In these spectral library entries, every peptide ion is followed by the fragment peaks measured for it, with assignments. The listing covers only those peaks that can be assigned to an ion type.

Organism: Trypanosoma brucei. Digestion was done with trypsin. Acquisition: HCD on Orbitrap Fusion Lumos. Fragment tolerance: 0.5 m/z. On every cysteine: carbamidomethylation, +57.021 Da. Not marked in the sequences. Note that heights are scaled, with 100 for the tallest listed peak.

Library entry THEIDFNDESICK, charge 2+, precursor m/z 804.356
```
147.1 = 11 y1
211.2 = 12 a2
221.1 = 8 b2-H2O
239.1 = 100 b2
289.2 = 12 y2-H2O
307.2 = 52 y2
350.2 = 10 b3-H2O
368.2 = 68 b3
369.2 = 12 b3 M+1
420.2 = 9 y3
463.2 = 9 b4-H2O
481.3 = 10 b4
507.3 = 19 y4
596.4 = 14 b5
636.4 = 15 y5
751.3 = 9 y6
865.5 = 9 y7
972.5 = 8 b8
1012.5 = 14 y8
1127.6 = 16 y9
1128.6 = 10 y9 M+1
1240.6 = 14 y10
1369.7 = 18 y11
1370.7 = 12 y11 M+1
```
How sure: high, 99%

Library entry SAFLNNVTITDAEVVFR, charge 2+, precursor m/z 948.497
```
159.1 = 8 b2
175.1 = 11 y1
306.2 = 32 b3
322.2 = 6 y2
419.2 = 9 b4
421.3 = 9 y3
516.2 = 8 b5-NH3
520.3 = 7 y4
630.4 = 12 b6-NH3
647.4 = 7 b6
720.4 = 23 y6
721.5 = 12 y6 M+1
729.4 = 11 b7-NH3
746.5 = 8 b7
835.5 = 12 y7
936.6 = 46 y8
937.5 = 26 y8 M+1
1049.6 = 26 y9
1050.6 = 15 y9 M+1
1150.7 = 100 y10
1151.7 = 64 y10 M+1
1249.7 = 24 y11
1250.7 = 19 y11 M+1
1363.8 = 19 y12
1364.8 = 16 y12 M+1
1460.8 = 6 y13-NH3
1477.9 = 27 y13
1478.8 = 20 y13 M+1
```
How sure: high, 99%

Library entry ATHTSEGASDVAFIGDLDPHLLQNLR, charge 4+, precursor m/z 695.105
```
175.2 = 7 y1
378.4 = 7 b8++
411.3 = 8 b4
447.3 = 20 y7++
470.4 = 12 a5 or b10-H2O++
479.4 = 22 b10++
496.0 = 100 y8++
530.4 = 16 y4
553.5 = 7 y9++
564.5 = 7 b12++
610.3 = 11 b6-NH3 or y10++
627.4 = 8 b6
643.5 = 27 y5
644.4 = 10 y5 M+1
667.4 = 9 y11++
684.3 = 9 b7
685.6 = 6 b14-H2O++
752.7 = 31 y13++
755.4 = 12 b8
756.5 = 32 y6
757.5 = 13 y6 M+1
826.2 = 22 y14++
861.7 = 15 y15++
893.6 = 9 y7
939.4 = 8 b10-H2O
957.5 = 46 b10
958.4 = 24 b10 M+1
990.7 = 59 y8
991.7 = 32 y8 M+1
1056.5 = 10 b11
1057.5 = 7 b11 M+1
1105.7 = 10 y9
1106.6 = 6 y9 M+1
1127.5 = 22 b12
1128.5 = 14 b12 M+1
1274.6 = 9 b13
1390.8 = 8 y12
1391.8 = 6 y12 M+1
```
How sure: high, 99%